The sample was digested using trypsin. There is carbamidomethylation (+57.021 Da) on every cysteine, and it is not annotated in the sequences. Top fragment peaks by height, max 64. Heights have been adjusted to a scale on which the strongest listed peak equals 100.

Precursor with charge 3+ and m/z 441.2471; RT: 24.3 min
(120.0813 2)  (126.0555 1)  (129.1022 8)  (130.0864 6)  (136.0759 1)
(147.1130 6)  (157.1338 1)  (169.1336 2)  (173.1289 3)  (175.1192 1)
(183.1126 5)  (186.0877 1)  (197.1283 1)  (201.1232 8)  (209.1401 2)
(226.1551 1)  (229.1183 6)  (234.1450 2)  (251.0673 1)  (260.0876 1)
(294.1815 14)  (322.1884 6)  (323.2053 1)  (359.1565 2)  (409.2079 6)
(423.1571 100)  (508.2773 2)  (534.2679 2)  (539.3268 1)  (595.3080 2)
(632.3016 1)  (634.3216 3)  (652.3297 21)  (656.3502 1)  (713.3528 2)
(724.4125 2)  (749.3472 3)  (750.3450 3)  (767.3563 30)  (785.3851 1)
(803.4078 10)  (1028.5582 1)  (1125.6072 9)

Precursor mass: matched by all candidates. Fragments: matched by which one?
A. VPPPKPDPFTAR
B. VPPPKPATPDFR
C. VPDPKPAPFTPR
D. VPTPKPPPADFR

B, VPPPKPATPDFR. Matched b and y fragment ions: 6 for A, 8 for B, 4 for C and 4 for D.

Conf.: 99%
Peak labels:
m/z 120.0813: Imm-F
m/z 169.1336: a2
m/z 175.1192: y1
m/z 197.1283: b2
m/z 294.1815: b3
m/z 322.1884: y2
m/z 534.2679: y4
m/z 803.4078: y7
m/z 1028.5582: y9
m/z 1125.6072: y10
Likely co-fragmented peptide: LDGSVDFK, charge 2, m/z 440.72; its peaks: y1 147.1130, b2 229.1183, y3 409.2079, y4 508.2773, y5 595.3080, y6 652.3297, y7 767.3563